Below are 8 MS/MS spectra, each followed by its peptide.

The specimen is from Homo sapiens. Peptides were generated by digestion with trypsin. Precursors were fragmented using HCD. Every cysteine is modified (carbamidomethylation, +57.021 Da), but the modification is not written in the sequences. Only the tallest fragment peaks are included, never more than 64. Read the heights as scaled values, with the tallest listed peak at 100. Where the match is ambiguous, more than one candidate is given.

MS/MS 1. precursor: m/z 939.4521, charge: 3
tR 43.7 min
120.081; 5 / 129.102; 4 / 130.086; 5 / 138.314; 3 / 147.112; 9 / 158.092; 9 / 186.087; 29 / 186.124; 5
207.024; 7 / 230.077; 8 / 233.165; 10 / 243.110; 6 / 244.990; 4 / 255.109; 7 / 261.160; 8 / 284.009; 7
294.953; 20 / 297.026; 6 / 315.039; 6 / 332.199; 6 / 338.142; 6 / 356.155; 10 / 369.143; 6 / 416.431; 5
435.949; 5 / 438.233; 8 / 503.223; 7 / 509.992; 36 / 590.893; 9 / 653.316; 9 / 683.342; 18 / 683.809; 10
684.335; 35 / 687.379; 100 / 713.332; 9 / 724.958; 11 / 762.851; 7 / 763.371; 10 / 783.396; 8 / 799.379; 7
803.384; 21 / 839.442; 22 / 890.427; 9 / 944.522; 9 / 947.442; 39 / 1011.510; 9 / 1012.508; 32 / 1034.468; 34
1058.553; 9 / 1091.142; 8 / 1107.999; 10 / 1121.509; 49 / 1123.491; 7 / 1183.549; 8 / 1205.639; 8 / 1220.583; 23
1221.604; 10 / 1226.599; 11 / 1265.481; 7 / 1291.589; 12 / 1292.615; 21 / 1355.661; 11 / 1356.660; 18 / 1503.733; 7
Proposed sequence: LFATNHPECLQNVAVSSGSGQNDLEK selected as M+1, probability 0.90
Ions assigned:
120.081; 5 imm F / 129.102; 4 y1-H2O / 130.086; 5 y1-NH3 / 138.314; 3 unknown / 147.112; 9 y1 / 158.092; 9 unknown / 186.087; 29 unknown / 186.124; 5 unknown
207.024; 7 unknown / 230.077; 8 unknown / 233.165; 10 a2 / 243.110; 6 unknown / 244.990; 4 unknown / 255.109; 7 unknown / 261.160; 8 b2 / 284.009; 7 unknown
294.953; 20 unknown / 297.026; 6 unknown / 315.039; 6 unknown / 332.199; 6 b3 / 338.142; 6 unknown / 356.155; 10 unknown / 369.143; 6 unknown / 416.431; 5 unknown
435.949; 5 unknown / 438.233; 8 unknown / 503.223; 7 unknown / 509.992; 36 unknown / 590.893; 9 unknown / 653.316; 9 unknown / 683.342; 18 unknown / 683.809; 10 unknown
684.335; 35 b6 / 687.379; 100 unknown / 713.332; 9 b12 2+ / 724.958; 11 unknown / 762.851; 7 unknown / 763.371; 10 unknown / 783.396; 8 unknown / 799.379; 7 unknown
803.384; 21 y7 / 839.442; 22 unknown / 890.427; 9 y8 / 944.522; 9 unknown / 947.442; 39 y9 / 1011.510; 9 unknown / 1012.508; 32 unknown / 1034.468; 34 y10
1058.553; 9 unknown / 1091.142; 8 unknown / 1107.999; 10 unknown / 1121.509; 49 y11 / 1123.491; 7 unknown / 1183.549; 8 b10 / 1205.639; 8 unknown / 1220.583; 23 y12
1221.604; 10 unknown / 1226.599; 11 unknown / 1265.481; 7 unknown / 1291.589; 12 y13 / 1292.615; 21 unknown / 1355.661; 11 unknown / 1356.660; 18 unknown / 1503.733; 7 unknown

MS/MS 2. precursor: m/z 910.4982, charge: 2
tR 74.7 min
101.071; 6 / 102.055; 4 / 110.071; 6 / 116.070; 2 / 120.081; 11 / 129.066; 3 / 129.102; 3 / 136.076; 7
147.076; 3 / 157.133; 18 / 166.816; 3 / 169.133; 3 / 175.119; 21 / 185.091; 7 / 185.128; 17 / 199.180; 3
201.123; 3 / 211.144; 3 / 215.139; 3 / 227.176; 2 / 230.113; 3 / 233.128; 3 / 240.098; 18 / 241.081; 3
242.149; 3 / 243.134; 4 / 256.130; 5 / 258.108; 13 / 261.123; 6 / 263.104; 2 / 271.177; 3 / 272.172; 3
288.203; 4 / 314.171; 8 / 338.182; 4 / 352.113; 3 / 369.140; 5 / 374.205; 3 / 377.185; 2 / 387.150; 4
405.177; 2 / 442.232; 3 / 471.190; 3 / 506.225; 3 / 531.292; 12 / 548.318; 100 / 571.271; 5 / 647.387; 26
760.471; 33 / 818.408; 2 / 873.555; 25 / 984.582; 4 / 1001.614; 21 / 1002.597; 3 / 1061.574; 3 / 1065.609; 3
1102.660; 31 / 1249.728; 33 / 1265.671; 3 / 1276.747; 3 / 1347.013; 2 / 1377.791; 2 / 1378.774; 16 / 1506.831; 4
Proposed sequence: ALEQQ[Deamidated]FTQLLVPYLR, probability 0.98
Ions assigned:
101.071; 6 imm Q / 102.055; 4 imm E / 110.071; 6 unknown / 116.070; 2 unknown / 120.081; 11 imm F / 129.066; 3 unknown / 129.102; 3 unknown / 136.076; 7 imm Y
147.076; 3 unknown / 157.133; 18 a2 / 166.816; 3 unknown / 169.133; 3 unknown / 175.119; 21 y1 / 185.091; 7 unknown / 185.128; 17 b2 / 199.180; 3 int(LL-CO)
201.123; 3 unknown / 211.144; 3 unknown / 215.139; 3 int(LE-CO) / 227.176; 2 int(LL) / 230.113; 3 int(TQ) / 233.128; 3 int(PY-CO) / 240.098; 18 int(EQ-H2O) / 241.081; 3 unknown
242.149; 3 int(QL) / 243.134; 4 int(LE) / 256.130; 5 unknown / 258.108; 13 int(EQ) / 261.123; 6 int(PY) / 263.104; 2 unknown / 271.177; 3 y2-NH3 / 272.172; 3 unknown
288.203; 4 y2 / 314.171; 8 b3 / 338.182; 4 unknown / 352.113; 3 unknown / 369.140; 5 int(EQQ[Deamidated]-H2O) / 374.205; 3 int(PYL) / 377.185; 2 int(FTQ) / 387.150; 4 int(EQQ[Deamidated])
405.177; 2 int(QQ[Deamidated]F) / 442.232; 3 b4 / 471.190; 3 unknown / 506.225; 3 int(QQ[Deamidated]FT) / 531.292; 12 y4-NH3 / 548.318; 100 y4 / 571.271; 5 b5 / 647.387; 26 y5
760.471; 33 y6 / 818.408; 2 unknown / 873.555; 25 y7 / 984.582; 4 y8-NH3 / 1001.614; 21 y8 / 1002.597; 3 unknown / 1061.574; 3 unknown / 1065.609; 3 unknown
1102.660; 31 y9 / 1249.728; 33 y10 / 1265.671; 3 unknown / 1276.747; 3 unknown / 1347.013; 2 unknown / 1377.791; 2 unknown / 1378.774; 16 y11 / 1506.831; 4 y12

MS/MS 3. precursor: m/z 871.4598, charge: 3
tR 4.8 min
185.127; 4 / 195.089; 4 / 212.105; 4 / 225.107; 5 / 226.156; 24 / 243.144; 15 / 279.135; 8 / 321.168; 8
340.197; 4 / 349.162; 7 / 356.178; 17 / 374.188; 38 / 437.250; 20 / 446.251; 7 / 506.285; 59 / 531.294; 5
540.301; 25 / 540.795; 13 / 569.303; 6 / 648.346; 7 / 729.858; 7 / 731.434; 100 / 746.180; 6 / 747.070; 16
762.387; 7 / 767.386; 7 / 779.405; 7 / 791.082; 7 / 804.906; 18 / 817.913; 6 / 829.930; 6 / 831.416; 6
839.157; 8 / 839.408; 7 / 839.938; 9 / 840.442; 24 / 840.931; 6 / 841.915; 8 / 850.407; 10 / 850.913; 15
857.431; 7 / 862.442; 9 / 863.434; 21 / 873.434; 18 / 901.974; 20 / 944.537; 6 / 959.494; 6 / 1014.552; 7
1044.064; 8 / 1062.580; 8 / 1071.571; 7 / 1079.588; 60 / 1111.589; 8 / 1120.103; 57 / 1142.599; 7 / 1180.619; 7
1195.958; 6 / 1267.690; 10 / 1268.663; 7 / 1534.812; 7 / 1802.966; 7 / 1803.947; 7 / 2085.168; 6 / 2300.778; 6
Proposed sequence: GGKMPGGPKPGGGPGLSTPGGHPKPPHR, probability 0.90
Ions assigned:
185.127; 4 unknown / 195.089; 4 int(GH) / 212.105; 4 int(PGG) / 225.107; 5 unknown / 226.156; 24 int(PK) / 243.144; 15 b3 / 279.135; 8 unknown / 321.168; 8 unknown
340.197; 4 int(GGPK) / 349.162; 7 int(PGGH) / 356.178; 17 b4-H2O / 374.188; 38 b4 / 437.250; 20 int(PGGPK) / 446.251; 7 unknown / 506.285; 59 y4 / 531.294; 5 unknown
540.301; 25 y10 2+ / 540.795; 13 unknown / 569.303; 6 unknown / 648.346; 7 unknown / 729.858; 7 unknown / 731.434; 100 y6 / 746.180; 6 unknown / 747.070; 16 unknown
762.387; 7 unknown / 767.386; 7 b18 2+ / 779.405; 7 unknown / 791.082; 7 unknown / 804.906; 18 unknown / 817.913; 6 unknown / 829.930; 6 unknown / 831.416; 6 unknown
839.157; 8 unknown / 839.408; 7 unknown / 839.938; 9 unknown / 840.442; 24 unknown / 840.931; 6 unknown / 841.915; 8 unknown / 850.407; 10 unknown / 850.913; 15 unknown
857.431; 7 unknown / 862.442; 9 unknown / 863.434; 21 unknown / 873.434; 18 unknown / 901.974; 20 y19 2+ / 944.537; 6 unknown / 959.494; 6 unknown / 1014.552; 7 y21 2+
1044.064; 8 unknown / 1062.580; 8 y10-NH3 / 1071.571; 7 y23 2+ / 1079.588; 60 y10 / 1111.589; 8 y24-NH3 2+ / 1120.103; 57 y24 2+ / 1142.599; 7 b26-NH3 2+ / 1180.619; 7 y11
1195.958; 6 unknown / 1267.690; 10 y12 / 1268.663; 7 unknown / 1534.812; 7 y15 / 1802.966; 7 y19 / 1803.947; 7 unknown / 2085.168; 6 unknown / 2300.778; 6 unknown

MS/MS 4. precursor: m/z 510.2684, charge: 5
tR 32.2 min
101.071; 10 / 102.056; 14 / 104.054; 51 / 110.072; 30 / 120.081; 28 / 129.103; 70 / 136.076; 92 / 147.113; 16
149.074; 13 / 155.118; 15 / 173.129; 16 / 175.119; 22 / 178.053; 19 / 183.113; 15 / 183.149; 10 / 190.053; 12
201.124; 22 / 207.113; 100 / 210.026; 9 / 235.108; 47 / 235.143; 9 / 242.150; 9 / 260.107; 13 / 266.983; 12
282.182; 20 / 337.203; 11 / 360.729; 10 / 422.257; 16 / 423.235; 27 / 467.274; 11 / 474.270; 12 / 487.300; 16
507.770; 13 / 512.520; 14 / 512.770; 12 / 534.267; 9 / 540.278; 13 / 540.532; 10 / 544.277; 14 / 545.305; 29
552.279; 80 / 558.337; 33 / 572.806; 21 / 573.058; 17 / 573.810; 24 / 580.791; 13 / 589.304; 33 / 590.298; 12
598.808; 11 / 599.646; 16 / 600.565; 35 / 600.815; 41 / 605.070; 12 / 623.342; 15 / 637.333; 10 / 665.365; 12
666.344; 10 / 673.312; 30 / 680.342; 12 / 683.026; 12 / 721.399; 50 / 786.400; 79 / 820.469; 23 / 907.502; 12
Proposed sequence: MQLQHLVEGEHVTSDGLKAEVAR, probability 0.99
Ions assigned:
101.071; 10 imm Q / 102.056; 14 imm E / 104.054; 51 imm M / 110.072; 30 imm H / 120.081; 28 unknown / 129.103; 70 unknown / 136.076; 92 unknown / 147.113; 16 unknown
149.074; 13 unknown / 155.118; 15 unknown / 173.129; 16 unknown / 175.119; 22 y1 / 178.053; 19 unknown / 183.113; 15 unknown / 183.149; 10 unknown / 190.053; 12 unknown
201.124; 22 unknown / 207.113; 100 unknown / 210.026; 9 unknown / 235.108; 47 unknown / 235.143; 9 unknown / 242.150; 9 unknown / 260.107; 13 b2 / 266.983; 12 unknown
282.182; 20 unknown / 337.203; 11 y6 2+ / 360.729; 10 unknown / 422.257; 16 y8 2+ / 423.235; 27 unknown / 467.274; 11 unknown / 474.270; 12 y4 / 487.300; 16 unknown
507.770; 13 unknown / 512.520; 14 unknown / 512.770; 12 unknown / 534.267; 9 unknown / 540.278; 13 unknown / 540.532; 10 unknown / 544.277; 14 unknown / 545.305; 29 y5
552.279; 80 unknown / 558.337; 33 unknown / 572.806; 21 unknown / 573.058; 17 unknown / 573.810; 24 y11 2+ / 580.791; 13 unknown / 589.304; 33 unknown / 590.298; 12 unknown
598.808; 11 unknown / 599.646; 16 y17 3+ / 600.565; 35 unknown / 600.815; 41 unknown / 605.070; 12 unknown / 623.342; 15 y12 2+ / 637.333; 10 y18 3+ / 665.365; 12 unknown
666.344; 10 unknown / 673.312; 30 unknown / 680.342; 12 unknown / 683.026; 12 y19 3+ / 721.399; 50 unknown / 786.400; 79 unknown / 820.469; 23 unknown / 907.502; 12 unknown

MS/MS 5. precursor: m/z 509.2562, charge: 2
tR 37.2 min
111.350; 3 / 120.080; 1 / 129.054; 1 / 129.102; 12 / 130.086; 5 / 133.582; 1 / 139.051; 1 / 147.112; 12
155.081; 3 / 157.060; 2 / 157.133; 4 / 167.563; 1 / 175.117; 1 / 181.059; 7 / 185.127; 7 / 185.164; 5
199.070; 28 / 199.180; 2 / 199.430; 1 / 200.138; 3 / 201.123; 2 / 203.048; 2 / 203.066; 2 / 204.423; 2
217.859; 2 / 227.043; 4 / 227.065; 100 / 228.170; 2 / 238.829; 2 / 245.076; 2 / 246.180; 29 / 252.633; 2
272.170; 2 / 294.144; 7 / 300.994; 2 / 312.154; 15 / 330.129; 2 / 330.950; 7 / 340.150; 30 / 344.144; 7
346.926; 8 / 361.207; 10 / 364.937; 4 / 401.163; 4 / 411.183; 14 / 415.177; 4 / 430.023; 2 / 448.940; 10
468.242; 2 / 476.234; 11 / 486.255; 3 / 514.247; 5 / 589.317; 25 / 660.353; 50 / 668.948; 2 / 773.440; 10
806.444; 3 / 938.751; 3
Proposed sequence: [Acetyl]-SDIAIDDVK, probability 0.99
Ions assigned:
111.350; 3 unknown / 120.080; 1 unknown / 129.054; 1 unknown / 129.102; 12 y1-H2O / 130.086; 5 y1-NH3 / 133.582; 1 unknown / 139.051; 1 unknown / 147.112; 12 y1
155.081; 3 unknown / 157.060; 2 unknown / 157.133; 4 int(IA-CO) / 167.563; 1 unknown / 175.117; 1 unknown / 181.059; 7 unknown / 185.127; 7 int(IA) / 185.164; 5 unknown
199.070; 28 unknown / 199.180; 2 unknown / 199.430; 1 unknown / 200.138; 3 unknown / 201.123; 2 unknown / 203.048; 2 unknown / 203.066; 2 unknown / 204.423; 2 unknown
217.859; 2 unknown / 227.043; 4 unknown / 227.065; 100 b2-H2O / 228.170; 2 y2-H2O / 238.829; 2 unknown / 245.076; 2 b2 / 246.180; 29 y2 / 252.633; 2 unknown
272.170; 2 unknown / 294.144; 7 unknown / 300.994; 2 unknown / 312.154; 15 unknown / 330.129; 2 int(DDV) / 330.950; 7 unknown / 340.150; 30 b3-H2O / 344.144; 7 int(IDD)
346.926; 8 unknown / 361.207; 10 y3 / 364.937; 4 unknown / 401.163; 4 unknown / 411.183; 14 b4-H2O / 415.177; 4 unknown / 430.023; 2 unknown / 448.940; 10 unknown
468.242; 2 unknown / 476.234; 11 y4 / 486.255; 3 unknown / 514.247; 5 unknown / 589.317; 25 y5 / 660.353; 50 y6 / 668.948; 2 unknown / 773.440; 10 y7
806.444; 3 unknown / 938.751; 3 unknown

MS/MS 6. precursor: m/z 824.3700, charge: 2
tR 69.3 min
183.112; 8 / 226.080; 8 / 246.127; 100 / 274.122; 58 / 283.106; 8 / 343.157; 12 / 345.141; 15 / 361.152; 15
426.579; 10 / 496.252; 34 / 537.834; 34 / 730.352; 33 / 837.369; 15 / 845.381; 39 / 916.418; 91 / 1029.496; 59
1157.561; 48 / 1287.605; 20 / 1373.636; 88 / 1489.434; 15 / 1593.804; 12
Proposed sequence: CLSEQIADAYSSFR selected as M+1, probability 0.90
Ions assigned:
183.112; 8 unknown / 226.080; 8 unknown / 246.127; 100 a2 / 274.122; 58 b2 / 283.106; 8 unknown / 343.157; 12 unknown / 345.141; 15 int(SEQ) / 361.152; 15 b3
426.579; 10 unknown / 496.252; 34 y4 / 537.834; 34 unknown / 730.352; 33 y6 / 837.369; 15 unknown / 845.381; 39 y7 / 916.418; 91 y8 / 1029.496; 59 y9
1157.561; 48 y10 / 1287.605; 20 unknown / 1373.636; 88 y12 / 1489.434; 15 unknown / 1593.804; 12 unknown

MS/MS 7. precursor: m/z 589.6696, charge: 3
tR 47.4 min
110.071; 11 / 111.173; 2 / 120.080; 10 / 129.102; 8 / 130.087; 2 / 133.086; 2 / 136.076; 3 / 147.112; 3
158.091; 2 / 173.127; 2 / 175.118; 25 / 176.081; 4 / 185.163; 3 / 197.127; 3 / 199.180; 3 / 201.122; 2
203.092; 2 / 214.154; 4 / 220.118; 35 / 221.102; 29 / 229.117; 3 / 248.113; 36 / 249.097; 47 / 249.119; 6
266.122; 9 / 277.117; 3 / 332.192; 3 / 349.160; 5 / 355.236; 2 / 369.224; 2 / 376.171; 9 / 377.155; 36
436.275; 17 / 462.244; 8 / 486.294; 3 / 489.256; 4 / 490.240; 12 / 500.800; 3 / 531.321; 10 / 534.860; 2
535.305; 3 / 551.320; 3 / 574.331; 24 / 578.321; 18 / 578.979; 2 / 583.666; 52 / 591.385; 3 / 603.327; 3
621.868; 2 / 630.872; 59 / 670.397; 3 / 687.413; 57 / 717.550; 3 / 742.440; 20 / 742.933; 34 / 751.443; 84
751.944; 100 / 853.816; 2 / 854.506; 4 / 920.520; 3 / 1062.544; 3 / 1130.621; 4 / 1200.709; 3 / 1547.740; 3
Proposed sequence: QHQIIFEAIRGVSIR, probability 0.99
Ions assigned:
110.071; 11 imm H / 111.173; 2 unknown / 120.080; 10 imm F / 129.102; 8 unknown / 130.087; 2 unknown / 133.086; 2 unknown / 136.076; 3 unknown / 147.112; 3 unknown
158.091; 2 y1-NH3 / 173.127; 2 int(SI-CO) / 175.118; 25 y1 / 176.081; 4 unknown / 185.163; 3 unknown / 197.127; 3 unknown / 199.180; 3 unknown / 201.122; 2 int(SI)
203.092; 2 unknown / 214.154; 4 unknown / 220.118; 35 unknown / 221.102; 29 unknown / 229.117; 3 unknown / 248.113; 36 b2-H2O / 249.097; 47 b2-NH3 / 249.119; 6 unknown
266.122; 9 b2 / 277.117; 3 int(FE) / 332.192; 3 unknown / 349.160; 5 unknown / 355.236; 2 unknown / 369.224; 2 unknown / 376.171; 9 b3-H2O / 377.155; 36 b3-NH3
436.275; 17 y8 2+ / 462.244; 8 unknown / 486.294; 3 unknown / 489.256; 4 b4-H2O / 490.240; 12 b4-NH3 / 500.800; 3 y9 2+ / 531.321; 10 y5 / 534.860; 2 unknown
535.305; 3 unknown / 551.320; 3 unknown / 574.331; 24 y10 2+ / 578.321; 18 unknown / 578.979; 2 unknown / 583.666; 52 precursor-H2O 3+ / 591.385; 3 unknown / 603.327; 3 b5-NH3
621.868; 2 y11-H2O 2+ / 630.872; 59 y11 2+ / 670.397; 3 y6-NH3 / 687.413; 57 y6 / 717.550; 3 unknown / 742.440; 20 y13-H2O 2+ / 742.933; 34 y13-NH3 2+ / 751.443; 84 y13 2+
751.944; 100 y13 2+ M+1 / 853.816; 2 unknown / 854.506; 4 y8-NH3 / 920.520; 3 unknown / 1062.544; 3 unknown / 1130.621; 4 y10-NH3 / 1200.709; 3 unknown / 1547.740; 3 unknown

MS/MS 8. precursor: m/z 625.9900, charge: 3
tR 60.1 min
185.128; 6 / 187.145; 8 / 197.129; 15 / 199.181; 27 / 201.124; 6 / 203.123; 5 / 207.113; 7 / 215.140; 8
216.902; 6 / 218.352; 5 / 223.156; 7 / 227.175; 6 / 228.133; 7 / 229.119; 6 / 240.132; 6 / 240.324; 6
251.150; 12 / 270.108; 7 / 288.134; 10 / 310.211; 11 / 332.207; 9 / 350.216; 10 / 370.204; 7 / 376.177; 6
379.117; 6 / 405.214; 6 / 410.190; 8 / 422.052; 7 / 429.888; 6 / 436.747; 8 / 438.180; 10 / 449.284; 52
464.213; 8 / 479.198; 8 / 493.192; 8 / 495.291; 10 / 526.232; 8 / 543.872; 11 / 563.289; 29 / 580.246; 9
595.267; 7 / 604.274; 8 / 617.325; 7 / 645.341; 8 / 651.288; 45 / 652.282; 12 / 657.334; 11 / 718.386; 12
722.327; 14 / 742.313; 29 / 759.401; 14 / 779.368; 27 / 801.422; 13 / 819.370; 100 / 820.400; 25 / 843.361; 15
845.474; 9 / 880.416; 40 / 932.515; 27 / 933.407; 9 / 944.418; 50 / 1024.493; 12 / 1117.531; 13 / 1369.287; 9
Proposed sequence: ASFSAVPVLANPAATSGCR, probability 0.99
Ions assigned:
185.128; 6 unknown / 187.145; 8 unknown / 197.129; 15 unknown / 199.181; 27 unknown / 201.124; 6 unknown / 203.123; 5 unknown / 207.113; 7 unknown / 215.140; 8 unknown
216.902; 6 unknown / 218.352; 5 unknown / 223.156; 7 unknown / 227.175; 6 unknown / 228.133; 7 unknown / 229.119; 6 unknown / 240.132; 6 int(PAA) / 240.324; 6 unknown
251.150; 12 unknown / 270.108; 7 unknown / 288.134; 10 b3-H2O / 310.211; 11 int(PVL) / 332.207; 9 unknown / 350.216; 10 unknown / 370.204; 7 unknown / 376.177; 6 unknown
379.117; 6 unknown / 405.214; 6 int(FSAV) / 410.190; 8 y8 2+ / 422.052; 7 unknown / 429.888; 6 unknown / 436.747; 8 unknown / 438.180; 10 unknown / 449.284; 52 unknown
464.213; 8 b5 / 479.198; 8 y4 / 493.192; 8 unknown / 495.291; 10 int(PVLAN) / 526.232; 8 unknown / 543.872; 11 unknown / 563.289; 29 b6 / 580.246; 9 y5
595.267; 7 unknown / 604.274; 8 unknown / 617.325; 7 unknown / 645.341; 8 unknown / 651.288; 45 y6 / 652.282; 12 unknown / 657.334; 11 y13 2+ / 718.386; 12 unknown
722.327; 14 y7 / 742.313; 29 unknown / 759.401; 14 b8 / 779.368; 27 unknown / 801.422; 13 unknown / 819.370; 100 y8 / 820.400; 25 unknown / 843.361; 15 unknown
845.474; 9 unknown / 880.416; 40 unknown / 932.515; 27 unknown / 933.407; 9 y9 / 944.418; 50 unknown / 1024.493; 12 unknown / 1117.531; 13 y11 / 1369.287; 9 unknown